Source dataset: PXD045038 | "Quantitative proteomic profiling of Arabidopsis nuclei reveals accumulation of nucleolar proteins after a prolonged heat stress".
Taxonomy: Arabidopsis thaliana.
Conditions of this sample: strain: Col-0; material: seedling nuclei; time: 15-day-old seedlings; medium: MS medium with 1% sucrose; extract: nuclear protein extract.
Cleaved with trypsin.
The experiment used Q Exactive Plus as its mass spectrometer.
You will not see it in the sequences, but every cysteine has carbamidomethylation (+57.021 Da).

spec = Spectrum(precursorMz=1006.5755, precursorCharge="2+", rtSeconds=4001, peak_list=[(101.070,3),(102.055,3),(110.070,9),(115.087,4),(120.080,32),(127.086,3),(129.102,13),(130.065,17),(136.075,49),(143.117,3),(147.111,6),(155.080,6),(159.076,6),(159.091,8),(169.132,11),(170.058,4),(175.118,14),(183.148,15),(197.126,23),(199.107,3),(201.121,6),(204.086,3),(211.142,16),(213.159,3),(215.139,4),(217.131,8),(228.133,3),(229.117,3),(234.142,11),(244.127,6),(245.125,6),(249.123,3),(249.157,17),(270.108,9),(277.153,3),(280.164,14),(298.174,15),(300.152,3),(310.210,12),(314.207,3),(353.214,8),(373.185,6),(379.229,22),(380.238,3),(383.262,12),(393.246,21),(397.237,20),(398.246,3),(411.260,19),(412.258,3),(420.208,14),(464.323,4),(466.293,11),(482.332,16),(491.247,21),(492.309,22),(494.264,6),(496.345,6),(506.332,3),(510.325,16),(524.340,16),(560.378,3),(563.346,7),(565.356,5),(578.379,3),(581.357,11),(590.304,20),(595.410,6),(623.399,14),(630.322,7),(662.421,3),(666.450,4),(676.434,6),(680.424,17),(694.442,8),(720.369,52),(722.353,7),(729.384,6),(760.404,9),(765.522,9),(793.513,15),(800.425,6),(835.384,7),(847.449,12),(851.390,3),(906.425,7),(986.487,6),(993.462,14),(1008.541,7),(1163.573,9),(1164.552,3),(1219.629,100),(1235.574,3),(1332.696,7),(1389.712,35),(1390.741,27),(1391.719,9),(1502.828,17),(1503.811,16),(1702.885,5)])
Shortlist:
1. VPLSILGLPFQSGIVAGESK (confidence 0.99)
Modifications: none | Theoretical neutral mass: 2011.1354 Da | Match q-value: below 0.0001 | Order not fixed by the main ion series: V1-P2, P9-Q11, G13-I14, G17-E18
Fragment assignments: {"y12": 1219.629, "y14": 1389.712, "F immonium": 120.080, "b2": 197.126, "b4-18": 379.229, "b5-18": 492.309, "y5": 491.247, "y6": 590.304, "b4": 397.237, "y15": 1502.828, "b7": 680.424, "internal PLSIL": 524.340, "b5": 510.325, "a5": 482.332, "b8": 793.513, "internal PLS": 298.174, "b6": 623.399, "internal PLS-18": 280.164, "y4": 420.208, "y1-18": 129.102, "y9": 847.449, "b3": 310.210, "y2": 234.142, "internal PLSILG": 581.357, "a2": 169.132, "y8": 760.404, "y13": 1332.696, "internal PFQSGI": 630.322, "internal PFQ": 373.185, "a6": 595.410, "y1": 147.111, "Q immonium": 101.070, "internal LSI": 314.207, "internal VAG": 228.133, "b7-18": 662.421, "E immonium": 102.055}